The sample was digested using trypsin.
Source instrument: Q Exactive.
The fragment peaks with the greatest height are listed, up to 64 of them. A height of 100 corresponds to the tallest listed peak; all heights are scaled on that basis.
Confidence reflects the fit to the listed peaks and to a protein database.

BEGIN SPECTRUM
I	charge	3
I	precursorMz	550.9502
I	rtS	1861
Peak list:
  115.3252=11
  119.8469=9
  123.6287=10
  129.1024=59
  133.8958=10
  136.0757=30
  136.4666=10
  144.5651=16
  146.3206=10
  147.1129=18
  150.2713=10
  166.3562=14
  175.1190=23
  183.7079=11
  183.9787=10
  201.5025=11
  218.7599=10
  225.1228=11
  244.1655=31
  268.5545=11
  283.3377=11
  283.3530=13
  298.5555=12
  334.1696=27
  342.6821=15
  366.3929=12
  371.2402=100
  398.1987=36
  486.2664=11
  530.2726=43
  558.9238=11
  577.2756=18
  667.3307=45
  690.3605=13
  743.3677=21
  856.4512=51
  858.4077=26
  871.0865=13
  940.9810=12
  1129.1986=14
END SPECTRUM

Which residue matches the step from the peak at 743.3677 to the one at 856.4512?
They sit 113.0835 apart, and that matches leucine or isoleucine (L/I) (residue mass 113.0841).

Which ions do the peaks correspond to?
175.1190: y1 +R; 371.2402: y3 +PV; 486.2664: y4 +D; 743.3677: y6 +QE; 856.4512: y7 +L; 530.2726: b4; 667.3307: b5 +H; 334.1696: b5++; 398.1987: b6++ +Q

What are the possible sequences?
RFPEHQLQEDPVR (prob. 0.99)

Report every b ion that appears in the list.
b4, b5 and b6.